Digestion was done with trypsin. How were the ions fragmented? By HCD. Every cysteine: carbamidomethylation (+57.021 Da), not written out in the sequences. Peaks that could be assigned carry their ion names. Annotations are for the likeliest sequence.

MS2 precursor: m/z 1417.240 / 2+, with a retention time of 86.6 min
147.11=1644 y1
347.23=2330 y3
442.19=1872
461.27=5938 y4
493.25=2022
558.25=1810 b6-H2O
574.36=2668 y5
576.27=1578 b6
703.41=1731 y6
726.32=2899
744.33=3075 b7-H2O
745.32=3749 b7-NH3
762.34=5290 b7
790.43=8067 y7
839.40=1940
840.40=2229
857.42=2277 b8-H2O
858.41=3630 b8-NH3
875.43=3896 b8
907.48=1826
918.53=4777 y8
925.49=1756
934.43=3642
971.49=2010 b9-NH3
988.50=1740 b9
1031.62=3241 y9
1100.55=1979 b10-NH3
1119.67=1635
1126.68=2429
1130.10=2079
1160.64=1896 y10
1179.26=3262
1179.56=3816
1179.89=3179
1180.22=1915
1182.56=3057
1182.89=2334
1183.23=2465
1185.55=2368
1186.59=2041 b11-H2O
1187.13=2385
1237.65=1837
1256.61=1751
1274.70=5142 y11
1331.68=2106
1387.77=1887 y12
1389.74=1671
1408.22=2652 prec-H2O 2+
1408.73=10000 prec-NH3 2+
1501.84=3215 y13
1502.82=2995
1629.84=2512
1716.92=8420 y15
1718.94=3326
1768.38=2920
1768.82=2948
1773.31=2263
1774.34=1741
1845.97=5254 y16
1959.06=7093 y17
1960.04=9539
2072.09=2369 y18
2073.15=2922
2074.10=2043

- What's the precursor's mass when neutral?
  Multiplying (m/z − 1.00728) by 2 gives a neutral mass of 2832.465 Da.

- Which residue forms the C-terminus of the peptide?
  Lysine, i.e. K.

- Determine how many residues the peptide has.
  Residue count: 25.

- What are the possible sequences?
  * ATTSTNWILESQNINELKSEINSLK (99%)

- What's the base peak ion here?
  At m/z 1408.73 the ion is prec-NH3 2+, which denotes the whole peptide after loss of ammonia.

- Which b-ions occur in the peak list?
  b6, b7, b8 and b9.

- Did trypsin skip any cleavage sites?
  The enzyme failed to cut after K18, giving a count of 1.